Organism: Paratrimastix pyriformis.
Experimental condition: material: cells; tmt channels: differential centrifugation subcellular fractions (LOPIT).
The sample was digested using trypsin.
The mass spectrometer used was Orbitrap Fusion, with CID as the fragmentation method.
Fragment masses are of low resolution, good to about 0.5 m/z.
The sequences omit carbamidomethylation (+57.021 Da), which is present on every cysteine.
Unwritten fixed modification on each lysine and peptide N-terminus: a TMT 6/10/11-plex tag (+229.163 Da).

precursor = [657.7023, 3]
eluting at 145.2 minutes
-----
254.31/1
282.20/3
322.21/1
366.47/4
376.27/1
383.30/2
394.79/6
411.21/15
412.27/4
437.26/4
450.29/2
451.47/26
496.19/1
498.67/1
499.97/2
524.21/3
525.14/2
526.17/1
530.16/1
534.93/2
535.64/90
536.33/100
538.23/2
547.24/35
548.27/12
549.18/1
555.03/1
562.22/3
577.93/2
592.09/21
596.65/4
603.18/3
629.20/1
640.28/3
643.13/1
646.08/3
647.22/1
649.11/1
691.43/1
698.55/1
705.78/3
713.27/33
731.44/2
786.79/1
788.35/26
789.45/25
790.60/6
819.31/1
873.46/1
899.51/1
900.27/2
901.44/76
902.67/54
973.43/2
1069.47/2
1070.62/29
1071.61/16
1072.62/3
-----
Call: Q[Deamidated]PFAGGIPAIEIPQFR - 95%
Modified residues: deamidation on Q1 | Error: +1.1 ppm | Cleavages seen: 6 of 15 | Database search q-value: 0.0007 | From protein: dihydropyrimidine dehydrogenase (NADP(+)) (PAPYR_2780, A0ABQ8UP25) | Position in protein: 215-230 | Protein's organism: Paratrimastix pyriformis
Peak identities:
-----
254.31/1 = ?
282.20/3 = ?
322.21/1 = ?
366.47/4 = ?
376.27/1 = ?
383.30/2 = ?
394.79/6 = ?
411.21/15 = ?
412.27/4 = ?
437.26/4 = ?
450.29/2 = ?
451.47/26 = ?
496.19/1 = ?
498.67/1 = ?
499.97/2 = ?
524.21/3 = ?
525.14/2 = ?
526.17/1 = ?
530.16/1 = ?
534.93/2 = ?
535.64/90 = b9²⁺ or y9²⁺
536.33/100 = ?
538.23/2 = ?
547.24/35 = y4
548.27/12 = y4 13C
549.18/1 = ?
555.03/1 = ?
562.22/3 = ?
577.93/2 = ?
592.09/21 = b10²⁺ or y10²⁺
596.65/4 = ?
603.18/3 = b3
629.20/1 = ?
640.28/3 = y12-H2O²⁺
643.13/1 = ?
646.08/3 = ?
647.22/1 = ?
649.11/1 = ?
691.43/1 = ?
698.55/1 = ?
705.78/3 = ?
713.27/33 = b12²⁺
731.44/2 = ?
786.79/1 = ?
788.35/26 = b6
789.45/25 = y6
790.60/6 = y6 13C
819.31/1 = ?
873.46/1 = ?
899.51/1 = ?
900.27/2 = ?
901.44/76 = b7
902.67/54 = ?
973.43/2 = ?
1069.47/2 = b9
1070.62/29 = y9
1071.61/16 = y9 13C
1072.62/3 = ?
-----